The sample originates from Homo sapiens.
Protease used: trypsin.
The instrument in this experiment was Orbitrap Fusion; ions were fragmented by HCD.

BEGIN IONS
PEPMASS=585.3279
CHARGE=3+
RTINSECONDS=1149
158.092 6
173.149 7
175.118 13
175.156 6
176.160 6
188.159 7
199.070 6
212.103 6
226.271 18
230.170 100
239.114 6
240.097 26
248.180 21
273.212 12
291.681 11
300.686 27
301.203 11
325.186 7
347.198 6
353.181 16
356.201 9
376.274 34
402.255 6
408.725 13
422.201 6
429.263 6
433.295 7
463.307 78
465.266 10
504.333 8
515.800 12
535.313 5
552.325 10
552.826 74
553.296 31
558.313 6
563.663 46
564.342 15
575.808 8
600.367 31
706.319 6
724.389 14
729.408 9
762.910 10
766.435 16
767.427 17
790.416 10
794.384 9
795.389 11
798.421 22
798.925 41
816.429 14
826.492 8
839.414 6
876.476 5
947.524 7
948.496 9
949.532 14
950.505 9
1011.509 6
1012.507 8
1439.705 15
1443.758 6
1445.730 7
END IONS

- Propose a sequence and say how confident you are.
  {"[TMT6plex]-AQEK[TMT6plex]DC[Carbamidomethyl]TSK[TMT6plex]": "99%"}

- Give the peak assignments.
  [(230.17, "cleaved tag"), (273.21, "a1"), (301.20, "b1"), (376.27, "y1"), (429.26, "b2"), (463.31, "y2"), (515.80, "b5²⁺"), (558.31, "b3"), (724.39, "y4"), (839.41, "y5")]

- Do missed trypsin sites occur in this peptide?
  1; cleavage was missed after K4.